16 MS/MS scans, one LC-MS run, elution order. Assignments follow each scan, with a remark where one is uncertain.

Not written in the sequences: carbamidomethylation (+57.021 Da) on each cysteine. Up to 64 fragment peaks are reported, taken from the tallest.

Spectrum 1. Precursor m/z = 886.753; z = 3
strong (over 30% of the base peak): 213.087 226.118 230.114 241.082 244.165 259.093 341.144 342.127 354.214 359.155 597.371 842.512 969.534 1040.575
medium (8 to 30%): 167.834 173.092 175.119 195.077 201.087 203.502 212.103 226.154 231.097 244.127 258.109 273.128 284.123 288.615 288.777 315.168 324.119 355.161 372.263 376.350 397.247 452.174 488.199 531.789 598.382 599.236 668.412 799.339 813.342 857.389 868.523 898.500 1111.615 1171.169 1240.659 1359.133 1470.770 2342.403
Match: EETQETAAAEETQEAAAETAPQKPK
Est. probability: 90%
Competing matches: -
Modifications: none
Theoretical neutral mass: 2657.2304 Da
Backbone bonds with an ion: 11 of 24
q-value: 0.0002
Organism: Madurella mycetomatis
Measured neutral mass: 2657.237 Da
Stretches of unproven order: T3-Q4, E5-Q13, E18-T19, P21-Q22, P24-K25
Identified fragments:
  226.118 int TAA-H2O
  226.154 y2-H2O
  231.097 a2
  241.082 b2-H2O
  244.127 int TAA
  244.165 y2
  259.093 b2
  315.168 int TAAA
  341.144 int ETQ-H2O
  342.127 b3-H2O
  354.214 int PQK
  359.155 int ETQ
  372.263 y3
  488.199 b4
  597.371 y5
  599.236 b5-H2O
  668.412 y6
  898.500 y8
  969.534 y9
  1040.575 y10
  1111.615 y11
  1240.659 y12

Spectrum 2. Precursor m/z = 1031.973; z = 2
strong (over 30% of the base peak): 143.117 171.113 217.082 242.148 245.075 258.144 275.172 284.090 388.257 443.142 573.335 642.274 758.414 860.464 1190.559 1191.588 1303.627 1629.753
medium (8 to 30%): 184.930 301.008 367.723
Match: GLEDSEELSDETGQGQLQK
Est. probability: 90%
Competing matches: -
Modifications: none
Theoretical neutral mass: 2061.9338 Da
Backbone bonds with an ion: 7 of 18
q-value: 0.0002
Measured neutral mass: 2061.931 Da
Stretches of unproven order: G1-L2, E3-E7, S9-T12, G13-Q14, G15-Q16, Q18-K19
Identified fragments:
  143.117 a2
  171.113 b2
  217.082 int SE
  242.148 int QL
  245.075 int ED
  258.144 y2-NH3
  275.172 y2
  388.257 y3
  573.335 y5
  758.414 y7
  1190.559 y11
  1303.627 y12

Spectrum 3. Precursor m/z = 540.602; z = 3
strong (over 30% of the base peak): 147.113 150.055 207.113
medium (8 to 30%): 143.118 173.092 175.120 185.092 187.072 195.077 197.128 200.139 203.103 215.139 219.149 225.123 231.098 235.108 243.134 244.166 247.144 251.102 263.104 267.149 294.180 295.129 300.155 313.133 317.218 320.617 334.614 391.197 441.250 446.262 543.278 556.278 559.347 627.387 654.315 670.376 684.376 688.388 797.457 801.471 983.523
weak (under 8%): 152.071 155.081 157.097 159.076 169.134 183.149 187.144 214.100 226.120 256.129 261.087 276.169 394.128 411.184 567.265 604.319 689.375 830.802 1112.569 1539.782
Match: AYATTEGELKDFFK
Est. probability: 99%
Competing matches: -
Modifications: none
Theoretical neutral mass: 1618.7879 Da
Backbone bonds with an ion: 9 of 13
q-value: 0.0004
Organism: Madurella mycetomatis
Measured neutral mass: 1618.784 Da
Stretches of unproven order: A1-Y2, A3-T5, G7-E8
Identified fragments:
  147.113 y1
  207.113 a2
  235.108 b2
  276.169 y2-H2O
  294.180 y2
  300.155 int GEL
  391.197 int KDF
  441.250 y3
  556.278 y4
  684.376 y5
  797.457 y6
  983.523 y8
  1112.569 y9

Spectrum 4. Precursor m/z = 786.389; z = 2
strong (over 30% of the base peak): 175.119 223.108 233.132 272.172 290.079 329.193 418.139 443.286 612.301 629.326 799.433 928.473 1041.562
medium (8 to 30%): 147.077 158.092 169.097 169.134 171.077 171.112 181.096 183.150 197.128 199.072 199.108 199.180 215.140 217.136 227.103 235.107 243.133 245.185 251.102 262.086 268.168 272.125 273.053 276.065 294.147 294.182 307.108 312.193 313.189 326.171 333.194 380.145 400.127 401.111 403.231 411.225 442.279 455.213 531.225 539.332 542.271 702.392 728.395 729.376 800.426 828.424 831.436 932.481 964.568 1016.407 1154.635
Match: CEQILEAVPEIDR
Est. probability: 99%
Competing matches: -
Modifications: only the fixed ones
Theoretical neutral mass: 1570.7661 Da
Backbone bonds with an ion: 9 of 12
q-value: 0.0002
Organism: Madurella mycetomatis
Measured neutral mass: 1570.763 Da
Stretches of unproven order: C1-E2, P9-E10, I11-D12
Identified fragments:
  158.092 y1-NH3
  169.134 int VP-CO
  171.112 int AV
  175.119 y1
  197.128 int VP
  199.108 int PE-CO
  215.140 int LE-CO
  227.103 int PE
  243.133 int LE
  262.086 a2
  268.168 int AVP
  290.079 b2
  326.171 int VPE
  400.127 b3-H2O
  401.111 b3-NH3
  403.231 y3
  418.139 b3
  455.213 int PEID
  531.225 b4
  612.301 y5-NH3
  629.326 y5
  728.395 y6
  799.433 y7
  928.473 y8
  1041.562 y9
  1154.635 y10

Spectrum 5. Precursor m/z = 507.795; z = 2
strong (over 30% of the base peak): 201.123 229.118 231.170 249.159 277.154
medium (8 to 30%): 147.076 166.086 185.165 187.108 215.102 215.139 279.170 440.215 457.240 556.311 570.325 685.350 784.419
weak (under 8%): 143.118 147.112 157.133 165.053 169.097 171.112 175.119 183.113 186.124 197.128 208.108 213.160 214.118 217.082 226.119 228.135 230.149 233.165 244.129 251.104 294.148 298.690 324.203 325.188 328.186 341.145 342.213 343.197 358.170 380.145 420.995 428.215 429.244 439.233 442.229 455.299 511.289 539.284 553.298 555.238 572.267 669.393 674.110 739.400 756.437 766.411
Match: VDKNVLDVL
Est. probability: 99%
Competing matches: -
Modifications: none
Theoretical neutral mass: 1013.5757 Da
Backbone bonds with an ion: 6 of 8
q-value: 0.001
Organism: Madurella mycetomatis
Measured neutral mass: 1013.575 Da
Stretches of unproven order: V1-D2, V8-L9
Identified fragments:
  187.108 a2
  213.160 y2-H2O
  215.102 b2
  231.170 y2
  325.188 b3-H2O
  328.186 y3-H2O
  342.213 int KNV
  343.197 b3
  358.170 int DKN
  429.244 a4
  439.233 b4-H2O
  440.215 b4-NH3
  442.229 int NVLD
  455.299 int KNVL
  457.240 b4
  539.284 b5-NH3
  556.311 b5
  669.393 b6
  766.411 b7-H2O
  784.419 b7

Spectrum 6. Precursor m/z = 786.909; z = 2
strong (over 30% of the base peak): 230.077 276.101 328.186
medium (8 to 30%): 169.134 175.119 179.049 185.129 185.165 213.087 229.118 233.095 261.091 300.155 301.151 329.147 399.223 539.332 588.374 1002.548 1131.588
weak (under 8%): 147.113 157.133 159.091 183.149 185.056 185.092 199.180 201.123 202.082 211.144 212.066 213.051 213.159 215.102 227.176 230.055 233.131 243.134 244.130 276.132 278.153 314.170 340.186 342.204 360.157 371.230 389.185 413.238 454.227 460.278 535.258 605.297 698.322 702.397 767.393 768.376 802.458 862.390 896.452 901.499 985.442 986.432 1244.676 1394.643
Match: NN(+0.98)VLEAEVDKLEAK
Est. probability: 70%
Competing matches: N(+0.98)NVLEAEVDKLEAK 25%
The fragments leave the site open.
Organism: Madurella mycetomatis
Measured neutral mass: 1571.803 Da
Identified fragments, taking the likeliest candidate:
  147.113 y1
  201.123 y2-NH3
  202.082 a2
  212.066 b2-H2O
  213.051 b2-NH3
  230.077 b2
  300.155 int AEV
  301.151 a3
  314.170 int LEA
  328.186 int N(+0.98)VL
  329.147 b3
  342.204 int VLE
  371.230 int KLE
  413.238 int VLEA
  460.278 y4
  588.374 y5
  605.297 b11-NH3++
  802.458 y7
  985.442 b9
  1002.548 y9
  1131.588 y10
  1244.676 y11

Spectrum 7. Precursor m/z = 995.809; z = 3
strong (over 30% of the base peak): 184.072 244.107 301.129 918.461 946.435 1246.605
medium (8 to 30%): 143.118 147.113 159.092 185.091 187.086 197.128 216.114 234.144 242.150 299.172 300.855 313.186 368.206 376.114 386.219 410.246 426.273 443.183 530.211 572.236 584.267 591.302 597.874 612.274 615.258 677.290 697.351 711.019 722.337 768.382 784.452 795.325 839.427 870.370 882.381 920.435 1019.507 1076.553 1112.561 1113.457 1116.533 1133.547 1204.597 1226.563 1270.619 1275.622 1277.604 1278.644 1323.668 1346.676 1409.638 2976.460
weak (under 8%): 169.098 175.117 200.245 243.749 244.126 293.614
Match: GWGIPSEESPKDGDAIAAANTPVMDELSK
Est. probability: 90%
Competing matches: -
Modifications: none
Theoretical neutral mass: 2984.4073 Da
Backbone bonds with an ion: 11 of 28
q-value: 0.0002
Organism: Madurella mycetomatis
Measured neutral mass: 2984.405 Da
Stretches of unproven order: G1-W2, I4-A17, P22-V23, D25-L27
Identified fragments:
  147.113 y1
  159.092 W immonium
  216.114 a2
  234.144 y2
  244.107 b2
  301.129 b3
  313.186 int SPK
  376.114 int MDE
  530.211 int PSEES
  572.236 int PVMDE
  584.267 int PKDGDA
  591.302 y5
  722.337 y6
  918.461 y8
  1019.507 y9
  1133.547 y10
  1204.597 y11
  1275.622 y12
  1277.604 y25-H2O++

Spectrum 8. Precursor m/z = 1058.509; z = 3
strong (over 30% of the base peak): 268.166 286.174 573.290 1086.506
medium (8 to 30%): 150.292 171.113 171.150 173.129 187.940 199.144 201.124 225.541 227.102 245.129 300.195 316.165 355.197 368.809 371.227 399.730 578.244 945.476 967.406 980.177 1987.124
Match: VVSLATSSETNPFAIAAECHPAMVDPEEAK via the M+2 peak
Est. probability: 60%
Competing matches: -
Measured neutral mass: 3172.505 Da (M+2 peak)
Identified fragments:
  171.150 a2
  199.144 b2
  201.124 y2-NH3
  227.102 int PE
  245.129 int PF
  268.166 b3-H2O
  286.174 b3
  316.165 int PFA
  371.227 int VSLA
  573.290 y5
  1086.506 y10

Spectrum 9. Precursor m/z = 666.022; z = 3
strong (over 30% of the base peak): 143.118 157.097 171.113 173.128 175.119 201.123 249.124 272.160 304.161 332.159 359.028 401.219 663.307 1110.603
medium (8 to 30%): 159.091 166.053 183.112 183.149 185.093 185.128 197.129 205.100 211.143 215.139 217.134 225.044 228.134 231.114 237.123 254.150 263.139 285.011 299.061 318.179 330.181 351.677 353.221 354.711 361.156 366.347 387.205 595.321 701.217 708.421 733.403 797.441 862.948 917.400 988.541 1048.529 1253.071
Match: GLTMQTVVTELDLTYRR
Est. probability: 90%
Competing matches: -
Modifications: none
Theoretical neutral mass: 1995.0459 Da
Backbone bonds with an ion: 7 of 16
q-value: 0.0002
Organism: Madurella mycetomatis
Measured neutral mass: 1995.044 Da
Stretches of unproven order: G1-L2, T6-D12, T14-R16
Identified fragments:
  143.118 a2
  171.113 b2
  175.119 y1
  254.150 b3-H2O
  272.160 b3
  354.711 y5++
  361.156 int TMQ
  595.321 y4
  708.421 y5
  733.403 y12++
  797.441 y13++
  862.948 y14++
  1048.529 y8-NH3

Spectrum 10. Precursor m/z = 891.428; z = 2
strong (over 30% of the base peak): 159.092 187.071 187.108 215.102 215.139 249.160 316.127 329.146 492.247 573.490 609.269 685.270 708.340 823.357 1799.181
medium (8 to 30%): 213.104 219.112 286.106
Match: DVNVFAGAIADVCSNTK via the M+1 peak
Est. probability: 80%
Competing matches: -
Measured neutral mass: 1780.841 Da (M+1 peak)
Identified fragments:
  187.071 int AD
  187.108 a2
  215.102 b2
  219.112 int FA
  329.146 b3
  609.269 y5
  708.340 y6
  823.357 y7

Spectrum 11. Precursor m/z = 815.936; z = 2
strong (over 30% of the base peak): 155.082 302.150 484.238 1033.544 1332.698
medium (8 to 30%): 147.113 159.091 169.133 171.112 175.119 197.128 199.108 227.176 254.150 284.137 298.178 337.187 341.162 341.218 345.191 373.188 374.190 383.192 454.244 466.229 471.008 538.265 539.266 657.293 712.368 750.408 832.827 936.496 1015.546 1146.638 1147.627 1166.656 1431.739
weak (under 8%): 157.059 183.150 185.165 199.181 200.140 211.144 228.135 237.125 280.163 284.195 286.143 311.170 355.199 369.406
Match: TPVGEIPWGIIYER via the M+1 peak
Est. probability: 99%
Competing matches: -
Modifications: none
Theoretical neutral mass: 1628.8562 Da
Backbone bonds with an ion: 8 of 13
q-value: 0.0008
Organism: Madurella mycetomatis
Measured neutral mass: 1629.857 Da (M+1 peak)
Stretches of unproven order: T1-P2, G9-E13
Identified fragments:
  159.091 W immonium
  169.133 int PV-CO
  171.112 a2
  175.119 y1
  183.150 int IP-CO
  197.128 int PV
  199.108 b2
  199.181 int II-CO
  211.144 int IP
  227.176 int II
  254.150 int PVG
  280.163 b3-H2O
  284.195 int GII
  298.178 b3
  337.187 b4-H2O
  341.162 int PWG
  355.199 b4
  383.192 int PVGE
  454.244 int IPWG
  466.229 b5-H2O
  484.238 b5
  750.408 y6
  936.496 y7
  1015.546 y8-H2O
  1033.544 y8
  1146.638 y9
  1332.698 y11
  1431.739 y12

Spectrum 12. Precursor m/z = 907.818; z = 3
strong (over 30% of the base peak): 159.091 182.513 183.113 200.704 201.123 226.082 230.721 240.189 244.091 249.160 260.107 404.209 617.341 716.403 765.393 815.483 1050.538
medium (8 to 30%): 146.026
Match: WGLSHAIDLGILNEGETVVVVQGWK via the M+1 peak
Est. probability: 60%
Competing matches: -
Measured neutral mass: 2720.432 Da (M+1 peak)
Identified fragments:
  159.091 W immonium
  183.113 int LS-H2O
  201.123 int LS
  226.082 int NE-H2O
  244.091 int NE
  617.341 y5
  716.403 y6
  765.393 b7
  815.483 y7
  1050.538 b10

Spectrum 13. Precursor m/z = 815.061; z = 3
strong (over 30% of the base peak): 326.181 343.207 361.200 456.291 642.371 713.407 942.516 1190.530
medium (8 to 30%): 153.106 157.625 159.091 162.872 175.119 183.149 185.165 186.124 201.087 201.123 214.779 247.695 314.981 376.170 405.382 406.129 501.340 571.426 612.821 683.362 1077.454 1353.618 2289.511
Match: IGEEFDRDLDYFTQAWLPAR via the M+1 peak
Est. probability: 90%
Competing matches: -
Modifications: none
Theoretical neutral mass: 2441.1652 Da
Backbone bonds with an ion: 7 of 19
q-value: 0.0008
Organism: Madurella mycetomatis
Measured neutral mass: 2442.161 Da (M+1 peak)
Stretches of unproven order: I1-D10, Y11-F12, T13-Q14, P18-A19
Identified fragments:
  159.091 W immonium
  175.119 y1
  326.181 y3-NH3
  343.207 y3
  456.291 y4
  642.371 y5
  713.407 y6
  942.516 y8
  1190.530 b10

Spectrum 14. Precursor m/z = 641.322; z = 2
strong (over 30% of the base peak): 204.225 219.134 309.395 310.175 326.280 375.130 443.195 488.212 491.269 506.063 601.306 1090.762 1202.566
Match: MGADLIADYIIS
Est. probability: 85%
Competing matches: -
Modifications: none
Theoretical neutral mass: 1280.6322 Da
Backbone bonds with an ion: 4 of 11
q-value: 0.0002
Organism: Madurella mycetomatis
Measured neutral mass: 1280.629 Da
Stretches of unproven order: M1-D4, A7-I10, I11-S12
Identified fragments:
  219.134 y2
  375.130 b4
  488.212 b5
  601.306 b6

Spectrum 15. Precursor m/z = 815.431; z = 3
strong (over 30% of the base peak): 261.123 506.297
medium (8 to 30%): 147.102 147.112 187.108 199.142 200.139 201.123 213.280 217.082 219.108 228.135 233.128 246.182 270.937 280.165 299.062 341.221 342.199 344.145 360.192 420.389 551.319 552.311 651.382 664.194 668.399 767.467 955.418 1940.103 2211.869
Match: QVLLDVVVEDVTGEDVEVPYVK
Est. probability: 90%
Competing matches: -
Modifications: none
Theoretical neutral mass: 2443.2734 Da
Backbone bonds with an ion: 7 of 21
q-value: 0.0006
Organism: Madurella mycetomatis
Measured neutral mass: 2443.271 Da
Stretches of unproven order: Q1-V2, L4-V6, V8-V18, P19-Y20
Identified fragments:
  147.112 y1
  199.142 int VV
  200.139 a2
  201.123 int VT
  228.135 b2
  233.128 int PY-CO
  246.182 y2
  261.123 int PY
  341.221 b3
  344.145 int VED
  360.192 int VPY
  506.297 y4
  551.319 b5-H2O
  668.399 b6
  767.467 b7

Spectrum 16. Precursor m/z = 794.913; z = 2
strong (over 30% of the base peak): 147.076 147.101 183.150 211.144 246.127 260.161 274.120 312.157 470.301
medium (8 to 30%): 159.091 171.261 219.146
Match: CIMNFGPSLVPLLQ
Est. probability: 85%
Competing matches: -
Modifications: only the fixed ones
Theoretical neutral mass: 1587.8153 Da
Backbone bonds with an ion: 4 of 13
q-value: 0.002
Organism: Madurella mycetomatis
Measured neutral mass: 1587.811 Da
Stretches of unproven order: C1-I2, M3-V10, P11-L12
Identified fragments:
  147.076 y1
  183.150 int PL-CO
  211.144 int PL
  246.127 a2
  260.161 y2
  274.120 b2
  470.301 y4

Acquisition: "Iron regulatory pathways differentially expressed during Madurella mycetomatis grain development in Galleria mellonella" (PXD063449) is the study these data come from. The sample is from Madurella mycetomatis. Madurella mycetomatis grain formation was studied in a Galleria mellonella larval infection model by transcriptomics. The peptides come from proteins digested with trypsin. The measurements used Q Exactive as the mass spectrometer and HCD for fragmentation.